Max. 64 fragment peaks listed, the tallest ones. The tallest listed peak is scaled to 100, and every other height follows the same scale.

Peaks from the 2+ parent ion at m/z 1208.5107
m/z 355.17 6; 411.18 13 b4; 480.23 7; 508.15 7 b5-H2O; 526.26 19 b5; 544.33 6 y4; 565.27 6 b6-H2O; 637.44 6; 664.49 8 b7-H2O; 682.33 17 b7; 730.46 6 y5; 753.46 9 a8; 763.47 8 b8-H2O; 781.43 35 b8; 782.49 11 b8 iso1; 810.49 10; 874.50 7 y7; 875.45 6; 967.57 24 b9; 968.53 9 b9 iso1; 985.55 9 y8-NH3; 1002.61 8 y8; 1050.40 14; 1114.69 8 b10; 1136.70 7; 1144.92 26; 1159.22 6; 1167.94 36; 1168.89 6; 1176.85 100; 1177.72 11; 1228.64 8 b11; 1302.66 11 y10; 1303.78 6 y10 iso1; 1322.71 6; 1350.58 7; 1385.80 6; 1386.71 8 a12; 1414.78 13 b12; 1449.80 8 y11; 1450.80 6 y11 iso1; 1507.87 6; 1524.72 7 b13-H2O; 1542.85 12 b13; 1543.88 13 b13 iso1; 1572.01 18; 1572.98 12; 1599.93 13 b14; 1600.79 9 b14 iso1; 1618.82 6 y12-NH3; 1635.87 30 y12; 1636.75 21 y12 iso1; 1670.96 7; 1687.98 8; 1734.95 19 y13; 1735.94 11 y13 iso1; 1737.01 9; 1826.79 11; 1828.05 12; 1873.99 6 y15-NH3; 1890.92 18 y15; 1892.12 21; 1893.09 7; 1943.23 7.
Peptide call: HGTDDGVVWM[Oxidation]NWQGSWYSM[Oxidation]K
Confidence in the match: 99%
Formula: C107H146N28O33S2 | Calculated mass: 2415.0049 Da | Bonds covered: 12 of 19 | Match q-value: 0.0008 | Observed mass: 2415.007 Da

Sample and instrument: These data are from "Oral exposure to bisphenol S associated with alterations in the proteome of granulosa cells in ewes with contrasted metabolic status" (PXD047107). Material from Ovis aries was analysed. Sample conditions: strain: Ile-de-France; material: granulosa cells from preovulatory follicles; fraction: gel band 2. Proteins were cut into peptides with trypsin. The mass spectrometer used for acquisition was LTQ Orbitrap Velos. Fragments were measured at unit resolution, so match them within 0.5 m/z.